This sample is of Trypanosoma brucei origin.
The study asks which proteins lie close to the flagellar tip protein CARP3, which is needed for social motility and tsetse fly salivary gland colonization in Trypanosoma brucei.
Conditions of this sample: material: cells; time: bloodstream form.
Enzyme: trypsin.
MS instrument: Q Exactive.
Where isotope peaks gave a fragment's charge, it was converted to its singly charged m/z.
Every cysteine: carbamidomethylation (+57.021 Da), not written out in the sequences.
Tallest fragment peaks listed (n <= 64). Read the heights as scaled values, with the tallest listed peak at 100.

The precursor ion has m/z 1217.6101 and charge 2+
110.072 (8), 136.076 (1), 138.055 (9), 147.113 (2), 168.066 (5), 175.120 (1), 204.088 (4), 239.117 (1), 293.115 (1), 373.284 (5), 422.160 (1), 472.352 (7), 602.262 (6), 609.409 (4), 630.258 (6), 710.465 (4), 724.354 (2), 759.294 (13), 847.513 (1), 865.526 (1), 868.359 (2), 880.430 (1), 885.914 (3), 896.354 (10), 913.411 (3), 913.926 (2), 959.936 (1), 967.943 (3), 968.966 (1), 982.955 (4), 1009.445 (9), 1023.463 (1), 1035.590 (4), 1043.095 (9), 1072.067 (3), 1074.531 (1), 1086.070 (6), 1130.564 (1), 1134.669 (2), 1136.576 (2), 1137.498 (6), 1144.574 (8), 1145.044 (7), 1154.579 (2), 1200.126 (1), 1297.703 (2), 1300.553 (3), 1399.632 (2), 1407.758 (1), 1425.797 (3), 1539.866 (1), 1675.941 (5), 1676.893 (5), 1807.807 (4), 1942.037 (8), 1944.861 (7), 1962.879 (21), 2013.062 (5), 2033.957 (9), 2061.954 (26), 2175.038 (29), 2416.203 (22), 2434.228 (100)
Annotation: 147.113 = y1 +K; 373.284 = y3 +LL; 472.352 = y4 +V; 609.409 = y5 +H; 710.465 = y6 +T; 847.513 = y7 +H; 1035.590 = y9 +TS; 1134.669 = y10 +V; 1297.703 = y11 +Y; 1425.797 = y12 +Q; 1675.941 = y14 +HL; 1942.037 = y16 +HE; 2013.062 = y17 +A; 293.115 = b2 +YE; 422.160 = b3 +E; 630.258 = b5 +AH; 759.294 = b6 +E; 896.354 = b7 +H; 1009.445 = b8 +L; 1137.498 = b9 +Q; 1300.553 = b10 +Y; 1399.632 = b11 +V; 913.411 = b15^2+; 1962.879 = b16 +H; 2061.954 = b17 +V; 2175.038 = b18 +L; 1144.574 = b19^2+ +L; 1407.758 = y12-H2O; 1807.807 = b15-H2O; 1944.861 = b16-H2O; 602.262 = a5; 868.359 = a7; 2033.957 = a17; 2434.228 = precursor; 239.117 = internal HT; 110.072 = immonium H; 136.076 = immonium Y
Best candidate: YEEAHEHLQYVTSHTHVLLK - high, 99%
Formula: C110H164N30O33
Calculated monoisotopic mass: 2433.2077 Da
Explained intensity: 77%
Backbone bonds with an ion: 17 of 19
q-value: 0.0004
From protein: Sodium stibogluconate resistance protein (Tb07.27E10.660, Q57ZF5)
Taxon: Trypanosoma brucei
Observed mass: 2433.206 Da